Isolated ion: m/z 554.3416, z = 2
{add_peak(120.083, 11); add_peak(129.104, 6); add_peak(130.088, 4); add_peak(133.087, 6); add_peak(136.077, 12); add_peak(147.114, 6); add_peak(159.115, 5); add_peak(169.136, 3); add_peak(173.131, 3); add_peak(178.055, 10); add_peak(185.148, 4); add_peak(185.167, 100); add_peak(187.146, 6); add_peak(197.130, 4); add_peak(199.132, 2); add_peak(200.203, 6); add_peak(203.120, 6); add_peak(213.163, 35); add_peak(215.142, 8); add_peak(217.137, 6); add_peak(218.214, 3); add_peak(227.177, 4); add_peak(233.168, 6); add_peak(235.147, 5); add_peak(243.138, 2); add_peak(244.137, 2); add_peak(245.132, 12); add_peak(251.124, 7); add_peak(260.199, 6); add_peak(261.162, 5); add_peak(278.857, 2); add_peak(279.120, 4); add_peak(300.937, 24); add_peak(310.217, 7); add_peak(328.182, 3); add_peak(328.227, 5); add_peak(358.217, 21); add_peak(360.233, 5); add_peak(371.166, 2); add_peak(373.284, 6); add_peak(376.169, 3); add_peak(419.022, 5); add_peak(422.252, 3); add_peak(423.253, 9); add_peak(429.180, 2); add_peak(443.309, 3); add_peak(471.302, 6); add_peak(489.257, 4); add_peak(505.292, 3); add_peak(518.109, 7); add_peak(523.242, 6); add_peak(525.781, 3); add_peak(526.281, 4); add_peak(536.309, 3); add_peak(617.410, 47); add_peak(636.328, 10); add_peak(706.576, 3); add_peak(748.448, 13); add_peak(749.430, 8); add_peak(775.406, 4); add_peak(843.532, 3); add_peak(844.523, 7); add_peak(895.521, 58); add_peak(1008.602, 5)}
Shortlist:
  VIFMPFLIK [firm]
Modified residues: none | Elemental formula: C57H90N10O10S | Calculated monoisotopic mass: 1106.6562 Da | Explained intensity: 64% | Backbone bonds with an ion: 7 of 8 | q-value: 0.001 | Neutral mass: 1106.669 Da
Peaks accounted for:
{add_peak(120.083, 11) <Imm-F>; add_peak(129.104, 6) <y1-H2O>; add_peak(130.088, 4) <y1-NH3>; add_peak(133.087, 6) <n/a>; add_peak(136.077, 12) <n/a>; add_peak(147.114, 6) <y1>; add_peak(159.115, 5) <n/a>; add_peak(169.136, 3) <n/a>; add_peak(173.131, 3) <n/a>; add_peak(178.055, 10) <n/a>; add_peak(185.148, 4) <n/a>; add_peak(185.167, 100) <a2>; add_peak(187.146, 6) <n/a>; add_peak(197.130, 4) <n/a>; add_peak(199.132, 2) <n/a>; add_peak(200.203, 6) <n/a>; add_peak(203.120, 6) <n/a>; add_peak(213.163, 35) <b2>; add_peak(215.142, 8) <n/a>; add_peak(217.137, 6) <int PF-CO>; add_peak(218.214, 3) <n/a>; add_peak(227.177, 4) <int LI>; add_peak(233.168, 6) <int IF-CO>; add_peak(235.147, 5) <n/a>; add_peak(243.138, 2) <n/a>; add_peak(244.137, 2) <n/a>; add_peak(245.132, 12) <int PF>; add_peak(251.124, 7) <int FM-CO>; add_peak(260.199, 6) <y2>; add_peak(261.162, 5) <int IF>; add_peak(278.857, 2) <n/a>; add_peak(279.120, 4) <int FM>; add_peak(300.937, 24) <n/a>; add_peak(310.217, 7) <n/a>; add_peak(328.182, 3) <n/a>; add_peak(328.227, 5) <n/a>; add_peak(358.217, 21) <int PFL>; add_peak(360.233, 5) <b3>; add_peak(371.166, 2) <n/a>; add_peak(373.284, 6) <y3>; add_peak(376.169, 3) <n/a>; add_peak(419.022, 5) <n/a>; add_peak(422.252, 3) <n/a>; add_peak(423.253, 9) <n/a>; add_peak(429.180, 2) <n/a>; add_peak(443.309, 3) <n/a>; add_peak(471.302, 6) <int PFLI>; add_peak(489.257, 4) <int IFMP>; add_peak(505.292, 3) <n/a>; add_peak(518.109, 7) <n/a>; add_peak(523.242, 6) <int FMPF>; add_peak(525.781, 3) <n/a>; add_peak(526.281, 4) <n/a>; add_peak(536.309, 3) <n/a>; add_peak(617.410, 47) <y5>; add_peak(636.328, 10) <n/a>; add_peak(706.576, 3) <n/a>; add_peak(748.448, 13) <y6>; add_peak(749.430, 8) <n/a>; add_peak(775.406, 4) <n/a>; add_peak(843.532, 3) <n/a>; add_peak(844.523, 7) <n/a>; add_peak(895.521, 58) <y7>; add_peak(1008.602, 5) <y8>}

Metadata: Sample details: material: bacterial cells; medium: meat simulation medium; time: exponential growth phase. Enzymatic digestion was performed using trypsin. Spectra were recorded on Q Exactive HF-X using HCD fragmentation.